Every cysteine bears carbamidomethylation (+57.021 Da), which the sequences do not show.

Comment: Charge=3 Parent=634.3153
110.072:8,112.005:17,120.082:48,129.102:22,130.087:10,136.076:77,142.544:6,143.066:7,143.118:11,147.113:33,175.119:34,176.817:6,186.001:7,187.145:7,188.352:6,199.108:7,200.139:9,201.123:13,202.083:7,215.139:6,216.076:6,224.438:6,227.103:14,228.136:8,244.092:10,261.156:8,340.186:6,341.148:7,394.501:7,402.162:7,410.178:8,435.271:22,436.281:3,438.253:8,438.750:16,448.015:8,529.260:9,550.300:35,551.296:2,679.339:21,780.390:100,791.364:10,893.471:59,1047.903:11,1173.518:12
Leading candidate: ASNEYTTAGILTEDFLR (90%)
Modified residues: none
Chemical formula: C83H129N21O30
Calculated monoisotopic mass: 1899.9214 Da
Bonds covered: 7 of 16
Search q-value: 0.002
Protein match: ATP-dependent zinc metalloprotease FtsH (sH, S6A269)
Measured neutral mass: 1899.924 Da
Order taken from the database: A1-E4, Y5-I10, F15-L16
Annotation:
110.072:8 <unknown>,112.005:17 <unknown>,120.082:48 <imm. F>,129.102:22 <unknown>,130.087:10 <unknown>,136.076:77 <imm. Y>,142.544:6 <unknown>,143.066:7 <unknown>,143.118:11 <unknown>,147.113:33 <unknown>,175.119:34 <y1>,176.817:6 <unknown>,186.001:7 <unknown>,187.145:7 <LT-CO internal>,188.352:6 <unknown>,199.108:7 <unknown>,200.139:9 <unknown>,201.123:13 <unknown>,202.083:7 <SN internal>,215.139:6 <LT internal>,216.076:6 <unknown>,224.438:6 <unknown>,227.103:14 <unknown>,228.136:8 <unknown>,244.092:10 <NE internal>,261.156:8 <unknown>,340.186:6 <unknown>,341.148:7 <unknown>,394.501:7 <unknown>,402.162:7 <b4>,410.178:8 <unknown>,435.271:22 <y3>,436.281:3 <unknown>,438.253:8 <unknown>,438.750:16 <unknown>,448.015:8 <unknown>,529.260:9 <unknown>,550.300:35 <y4>,551.296:2 <unknown>,679.339:21 <y5>,780.390:100 <y6>,791.364:10 <unknown>,893.471:59 <y7>,1047.903:11 <unknown>,1173.518:12 <unknown>

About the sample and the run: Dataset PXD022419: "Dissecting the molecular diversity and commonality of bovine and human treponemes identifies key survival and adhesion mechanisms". Sample conditions: organism: Treponema pedis; material: cell pellet. Peptides were produced with trypsin as the protease. Run on Q Exactive.